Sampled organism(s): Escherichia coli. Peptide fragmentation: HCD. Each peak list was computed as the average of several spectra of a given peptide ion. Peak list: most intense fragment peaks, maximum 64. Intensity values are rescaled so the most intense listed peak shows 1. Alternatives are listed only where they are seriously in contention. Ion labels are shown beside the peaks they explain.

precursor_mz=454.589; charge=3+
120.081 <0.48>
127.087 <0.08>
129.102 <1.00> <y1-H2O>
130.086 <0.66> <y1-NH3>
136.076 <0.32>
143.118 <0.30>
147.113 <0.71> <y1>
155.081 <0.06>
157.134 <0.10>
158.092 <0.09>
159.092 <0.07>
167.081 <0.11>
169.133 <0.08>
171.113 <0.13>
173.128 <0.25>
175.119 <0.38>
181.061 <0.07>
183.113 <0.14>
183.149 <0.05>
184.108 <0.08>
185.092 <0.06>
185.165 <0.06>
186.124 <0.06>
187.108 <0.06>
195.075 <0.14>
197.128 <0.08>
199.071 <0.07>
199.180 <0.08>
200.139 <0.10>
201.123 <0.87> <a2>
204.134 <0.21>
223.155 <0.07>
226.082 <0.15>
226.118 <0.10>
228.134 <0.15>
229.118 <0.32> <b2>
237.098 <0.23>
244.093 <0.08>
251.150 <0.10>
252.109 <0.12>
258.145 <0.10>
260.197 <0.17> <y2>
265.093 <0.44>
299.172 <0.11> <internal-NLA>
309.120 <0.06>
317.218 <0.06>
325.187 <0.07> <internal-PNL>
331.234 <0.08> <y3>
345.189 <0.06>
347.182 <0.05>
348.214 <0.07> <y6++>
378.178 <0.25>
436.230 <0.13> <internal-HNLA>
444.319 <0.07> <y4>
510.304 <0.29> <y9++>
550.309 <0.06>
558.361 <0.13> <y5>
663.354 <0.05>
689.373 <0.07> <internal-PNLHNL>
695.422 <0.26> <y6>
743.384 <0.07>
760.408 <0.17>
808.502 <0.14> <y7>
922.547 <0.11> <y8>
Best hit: VENPNLHNLAIK
Assignment confidence: 99%
Runners-up: none close
PTMs: none | Monoisotopic mass: 1360.7463 Da | Share of listed intensity explained: 46%